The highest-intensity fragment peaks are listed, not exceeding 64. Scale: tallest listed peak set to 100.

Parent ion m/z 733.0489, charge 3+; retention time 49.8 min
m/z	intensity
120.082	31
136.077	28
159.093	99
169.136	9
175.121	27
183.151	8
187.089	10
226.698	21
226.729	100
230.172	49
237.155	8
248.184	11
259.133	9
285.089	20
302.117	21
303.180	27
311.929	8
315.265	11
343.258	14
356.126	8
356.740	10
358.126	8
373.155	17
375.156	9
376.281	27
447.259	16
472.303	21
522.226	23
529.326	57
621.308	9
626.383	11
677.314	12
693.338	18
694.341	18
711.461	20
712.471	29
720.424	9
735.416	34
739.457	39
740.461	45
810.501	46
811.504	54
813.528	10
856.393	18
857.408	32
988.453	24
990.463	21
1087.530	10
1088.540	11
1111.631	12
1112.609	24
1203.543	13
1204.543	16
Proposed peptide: (tmt)-LEGPIAWDVMYNFEQR
Certainty: 99%
Other candidates: none
Mods: a TMT 6/10/11-plex tag on the N-terminus
Elemental formula: C98[13C]4H150N23[15N]O28S
Calculated mass: 2196.0877 Da
Error: +16.9 ppm
Explained intensity: 44%
Measured neutral mass: 2196.125 Da
Residues whose order the peaks leave open: W7-D8, V9-M10, N12-E14
Fragment assignments:
W immonium 159.093
b3 529.326
whole tag 230.172
b6 810.501
b5 739.457
F immonium 120.082
Y immonium 136.077
y1 175.121
y2 303.180
b2 472.303
a5 711.461
y6 856.393
y5 693.338
int AWD 373.155
b1 343.258
b8 1111.631
a1 315.265
b4 626.383

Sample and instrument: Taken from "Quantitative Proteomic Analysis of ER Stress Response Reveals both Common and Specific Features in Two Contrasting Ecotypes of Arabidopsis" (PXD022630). Species: Arabidopsis thaliana. Recorded for this sample: material: whole seedlings. Digestion protease: trypsin. The spectra come from Q Exactive, and fragmentation was by HCD.